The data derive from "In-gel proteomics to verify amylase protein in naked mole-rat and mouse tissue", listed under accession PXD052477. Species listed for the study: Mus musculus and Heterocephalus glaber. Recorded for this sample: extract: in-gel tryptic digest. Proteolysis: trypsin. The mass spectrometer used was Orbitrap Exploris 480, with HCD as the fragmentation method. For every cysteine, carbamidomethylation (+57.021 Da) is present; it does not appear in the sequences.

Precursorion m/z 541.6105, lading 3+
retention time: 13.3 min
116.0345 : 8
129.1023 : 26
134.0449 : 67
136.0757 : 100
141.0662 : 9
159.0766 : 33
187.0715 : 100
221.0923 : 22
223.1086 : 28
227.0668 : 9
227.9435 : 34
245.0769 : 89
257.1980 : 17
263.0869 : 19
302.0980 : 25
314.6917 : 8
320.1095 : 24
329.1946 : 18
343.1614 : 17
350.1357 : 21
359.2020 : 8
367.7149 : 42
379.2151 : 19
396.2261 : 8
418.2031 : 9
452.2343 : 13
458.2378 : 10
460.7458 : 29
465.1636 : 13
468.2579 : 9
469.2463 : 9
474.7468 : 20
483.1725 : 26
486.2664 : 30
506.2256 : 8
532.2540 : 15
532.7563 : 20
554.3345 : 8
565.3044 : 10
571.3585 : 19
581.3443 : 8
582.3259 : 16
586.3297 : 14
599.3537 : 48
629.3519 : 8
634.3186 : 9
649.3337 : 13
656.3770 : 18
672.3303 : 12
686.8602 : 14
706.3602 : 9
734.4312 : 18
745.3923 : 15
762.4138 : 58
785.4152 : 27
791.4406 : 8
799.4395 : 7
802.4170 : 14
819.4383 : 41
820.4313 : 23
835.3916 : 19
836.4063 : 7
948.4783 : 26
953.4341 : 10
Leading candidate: SYDKTTQNVKEPGR
Posterior probability: 0.90
Lower-ranked matches: none
Calculated monoisotopic mass: 1621.8060 Da
Precursor mass error: +2.3 ppm
Explained intensity: 15%
Bonds covered: 7 of 13
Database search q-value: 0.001
Stretches of unproven order: S1-Y2, T5-Q7, N8-V9, P12-R14
Marked peaks:
immonium Y: 136.0757
a2: 223.1086
y3: 329.1946
y4: 458.2378
y10++: 565.3044
y5: 586.3297
y11++: 629.3519
y12++: 686.8602
y7: 799.4395
Another precursor seems to contribute: KKNDIYGED [z=2] - y1 134.0449, b2 257.1980, y2 263.0869, y3 320.1095, y4 483.1725, b4 486.2664, b5 599.3537, b6 762.4138, b7 819.4383, b8 948.4783